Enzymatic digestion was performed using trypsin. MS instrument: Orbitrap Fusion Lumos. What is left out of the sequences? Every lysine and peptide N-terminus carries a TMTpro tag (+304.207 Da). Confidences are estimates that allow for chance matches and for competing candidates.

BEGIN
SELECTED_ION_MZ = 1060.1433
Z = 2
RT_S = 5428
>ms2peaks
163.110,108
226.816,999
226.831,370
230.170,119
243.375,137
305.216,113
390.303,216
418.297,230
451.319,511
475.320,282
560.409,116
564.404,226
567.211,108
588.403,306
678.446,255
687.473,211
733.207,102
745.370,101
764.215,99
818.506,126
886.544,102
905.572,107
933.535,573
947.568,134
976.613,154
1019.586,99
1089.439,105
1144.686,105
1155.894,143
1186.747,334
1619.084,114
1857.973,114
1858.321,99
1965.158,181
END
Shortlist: {"LGIVMDPIANINIK": "99%"}
Mods: only the fixed ones
Chemical formula: C84[13C]14H169N19[15N]4O25S
Calculated mass: 2118.2732 Da
Mass error: -0.5 ppm
Matched intensity: 53%
Backbone bonds with an ion: 11 of 13
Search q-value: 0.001
Neutral mass: 2118.272 Da
Peak annotations: {"intact tag": 305.216, "a1": 390.303, "b1": 418.297, "y1": 451.319, "b2": 475.320, "a3": 560.409, "y2": 564.404, "b3": 588.403, "y3": 678.446, "b4": 687.473, "b5": 818.506, "y5": 905.572, "b6": 933.535, "y6": 976.613, "y8": 1186.747}